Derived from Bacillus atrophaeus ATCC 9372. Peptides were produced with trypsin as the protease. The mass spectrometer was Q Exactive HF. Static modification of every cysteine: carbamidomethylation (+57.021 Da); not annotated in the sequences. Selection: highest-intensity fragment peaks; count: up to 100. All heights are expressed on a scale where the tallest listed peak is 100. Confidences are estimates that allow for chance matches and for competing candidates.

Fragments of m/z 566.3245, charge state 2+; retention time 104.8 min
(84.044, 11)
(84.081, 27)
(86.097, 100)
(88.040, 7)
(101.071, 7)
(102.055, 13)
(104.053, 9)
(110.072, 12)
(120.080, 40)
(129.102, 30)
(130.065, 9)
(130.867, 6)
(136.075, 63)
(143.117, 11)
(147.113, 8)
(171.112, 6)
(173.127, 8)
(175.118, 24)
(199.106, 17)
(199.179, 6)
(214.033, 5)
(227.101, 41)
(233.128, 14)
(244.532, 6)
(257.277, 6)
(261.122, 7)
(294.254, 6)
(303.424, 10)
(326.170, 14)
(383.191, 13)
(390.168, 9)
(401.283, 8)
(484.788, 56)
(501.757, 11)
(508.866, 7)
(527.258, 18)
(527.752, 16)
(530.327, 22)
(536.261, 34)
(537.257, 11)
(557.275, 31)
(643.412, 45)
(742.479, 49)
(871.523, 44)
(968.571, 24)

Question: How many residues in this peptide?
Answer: Length: 9 residues.

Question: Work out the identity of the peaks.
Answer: 175.118 is y1 | 401.283 is y3 | 530.327 is y4 | 643.412 is y5 | 742.479 is y6 | 871.523 is y7 | 968.571 is y8 | 484.788 is y8^2+ | 261.122 is b2 | 390.168 is b3 | 233.128 is a2 | 199.106 is int. PE-CO | 227.101 is int. PE | 326.170 is int. PEV | 84.044 is immonium E-H2O | 86.097 is immonium L/I | 102.055 is immonium E | 136.075 is immonium Y

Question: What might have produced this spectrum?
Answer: YPEVLEIIR
ID confidence: almost certain, 99%
Could also be: none

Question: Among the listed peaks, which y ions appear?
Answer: y1, y3, y4, y5, y6, y7 and y8.

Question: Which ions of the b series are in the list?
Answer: b2 and b3.